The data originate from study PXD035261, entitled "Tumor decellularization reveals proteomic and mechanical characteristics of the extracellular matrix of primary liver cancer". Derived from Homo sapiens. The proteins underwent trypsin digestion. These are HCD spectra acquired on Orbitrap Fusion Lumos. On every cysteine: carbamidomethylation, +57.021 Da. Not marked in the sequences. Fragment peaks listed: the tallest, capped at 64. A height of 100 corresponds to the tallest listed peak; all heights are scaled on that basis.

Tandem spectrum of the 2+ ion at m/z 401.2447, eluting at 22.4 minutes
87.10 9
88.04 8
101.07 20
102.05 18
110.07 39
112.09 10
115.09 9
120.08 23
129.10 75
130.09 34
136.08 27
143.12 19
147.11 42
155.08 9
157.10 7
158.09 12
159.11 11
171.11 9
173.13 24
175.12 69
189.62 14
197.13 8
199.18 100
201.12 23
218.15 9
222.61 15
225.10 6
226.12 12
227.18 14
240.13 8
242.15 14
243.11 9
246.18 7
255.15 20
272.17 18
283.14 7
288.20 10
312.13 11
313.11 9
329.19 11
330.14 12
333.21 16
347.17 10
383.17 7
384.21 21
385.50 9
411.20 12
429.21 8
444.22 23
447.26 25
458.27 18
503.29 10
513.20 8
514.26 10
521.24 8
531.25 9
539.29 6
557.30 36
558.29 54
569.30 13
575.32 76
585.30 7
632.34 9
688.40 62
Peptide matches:
* LLQNSVK | high
Modifications: none | Molecular formula: C35H64N10O11 | Share of listed intensity explained: 47% | Bonds covered: 6 of 6 | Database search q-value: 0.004 | Protein: Heterogeneous nuclear ribonucleoprotein K (HNRNPK, P61978) | Protein positions: 450-456 | Organism: Homo sapiens | Specificity: one end was not made by the enzyme | Residues whose order the peaks leave open: none
Ions assigned: y1 +K at 147.11, y2 +V at 246.18, y3 +S at 333.21, y4 +N at 447.26, y5 +Q at 575.32, y6 +L at 688.40, b2 +LL at 227.18, y1-H2O at 129.10, y1-NH3 at 130.09, y5-H2O at 557.30, y5-NH3 at 558.29, a2 at 199.18, int. QNS-H2O at 312.13, int. QNS at 330.14, int. QNSV at 429.21, Q immonium at 101.07